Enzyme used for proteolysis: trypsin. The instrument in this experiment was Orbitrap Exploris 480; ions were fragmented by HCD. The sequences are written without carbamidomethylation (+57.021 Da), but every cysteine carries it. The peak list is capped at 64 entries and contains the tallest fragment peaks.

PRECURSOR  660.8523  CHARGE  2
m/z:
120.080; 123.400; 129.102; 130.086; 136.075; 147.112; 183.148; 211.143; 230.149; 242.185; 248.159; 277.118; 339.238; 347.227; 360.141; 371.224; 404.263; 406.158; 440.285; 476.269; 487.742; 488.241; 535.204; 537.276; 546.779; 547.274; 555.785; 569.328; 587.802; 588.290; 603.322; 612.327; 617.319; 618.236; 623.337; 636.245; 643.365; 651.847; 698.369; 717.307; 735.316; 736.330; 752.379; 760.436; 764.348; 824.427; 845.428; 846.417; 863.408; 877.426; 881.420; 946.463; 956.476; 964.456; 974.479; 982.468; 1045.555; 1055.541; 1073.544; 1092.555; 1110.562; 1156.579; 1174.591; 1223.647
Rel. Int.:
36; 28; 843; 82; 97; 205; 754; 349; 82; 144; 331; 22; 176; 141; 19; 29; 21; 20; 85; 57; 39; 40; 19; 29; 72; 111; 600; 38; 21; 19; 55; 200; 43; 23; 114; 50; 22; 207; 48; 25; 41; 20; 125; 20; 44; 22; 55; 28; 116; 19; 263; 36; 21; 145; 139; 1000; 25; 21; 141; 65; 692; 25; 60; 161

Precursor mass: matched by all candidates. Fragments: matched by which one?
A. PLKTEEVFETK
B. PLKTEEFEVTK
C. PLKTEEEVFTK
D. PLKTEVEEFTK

B (PLKTEEFEVTK). Matched b and y ion counts: 19 for A, 24 for B, 19 for C and 17 for D.

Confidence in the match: 99%
Fragment annotation: 147.112 [y1+] | 248.159 [y2+] | 347.227 [y3+] | 476.269 [y4+] | 623.337 [y5+] | 752.379 [y6+] | 881.420 [y7+] | 982.468 [y8+] | 1110.562 [y9+] | 555.785 [y9++] | 1223.647 [y10+] | 612.327 [y10++] | 211.143 [b2+] | 339.238 [b3+] | 440.285 [b4+] | 569.328 [b5+] | 698.369 [b6+] | 845.428 [b7+] | 974.479 [b8+] | 487.742 [b8++] | 1073.544 [b9+] | 537.276 [b9++] | 1174.591 [b10+] | 587.802 [b10++] | 129.102 [y1-H2O+] | 130.086 [y1-NH3+] | 230.149 [y2-H2O+] | 863.408 [y7-H2O+] | 964.456 [y8-H2O+] | 1092.555 [y9-H2O+] | 546.779 [y9-H2O++] | 547.274 [y9-NH3++] | 603.322 [y10-H2O++] | 956.476 [b8-H2O+] | 1055.541 [b9-H2O+] | 1156.579 [b10-H2O+] | 183.148 [a2+] | 1045.555 [a9+] | 651.847 [precursor-H2O++] | 242.185 [int(LK)] | 277.118 [int(EF)] | 360.141 [int(TEE)] | 406.158 [int(EEF)] | 535.204 [int(EEFE)] | 120.080 [immonium F] | 488.241 [b8++ M+1]